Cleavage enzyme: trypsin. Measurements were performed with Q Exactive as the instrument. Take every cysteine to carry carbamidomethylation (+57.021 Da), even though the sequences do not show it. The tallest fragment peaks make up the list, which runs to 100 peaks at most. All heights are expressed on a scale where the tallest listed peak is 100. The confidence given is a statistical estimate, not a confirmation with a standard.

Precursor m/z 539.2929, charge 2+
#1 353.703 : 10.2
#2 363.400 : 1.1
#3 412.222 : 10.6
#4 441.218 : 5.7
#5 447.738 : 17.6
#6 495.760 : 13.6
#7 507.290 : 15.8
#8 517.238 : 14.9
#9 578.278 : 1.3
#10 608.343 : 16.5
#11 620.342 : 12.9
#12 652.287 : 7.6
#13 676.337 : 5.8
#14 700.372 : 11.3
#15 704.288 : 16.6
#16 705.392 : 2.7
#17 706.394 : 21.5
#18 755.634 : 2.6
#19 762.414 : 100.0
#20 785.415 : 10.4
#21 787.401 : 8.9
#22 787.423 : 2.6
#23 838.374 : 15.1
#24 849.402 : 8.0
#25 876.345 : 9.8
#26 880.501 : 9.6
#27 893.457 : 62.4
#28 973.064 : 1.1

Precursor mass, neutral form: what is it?
Taking the proton mass 1.00728 off the m/z and then multiplying by 2 gives 1076.571 Da.

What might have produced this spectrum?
{"ALMGPTNVFK": "confident"}

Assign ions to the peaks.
[(507.290, "y4"), (608.343, "y5"), (705.392, "y6"), (762.414, "y7"), (893.457, "y8"), (412.222, "internal PTNV")]

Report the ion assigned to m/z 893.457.
Peak at m/z 893.457, assigned y8: the last 8 residues (MGPTNVFK), charge 1+.

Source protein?
Nucleoside diphosphate kinase 6 (CHLRE_16g654300v5, Q69B19), residues 89 to 98.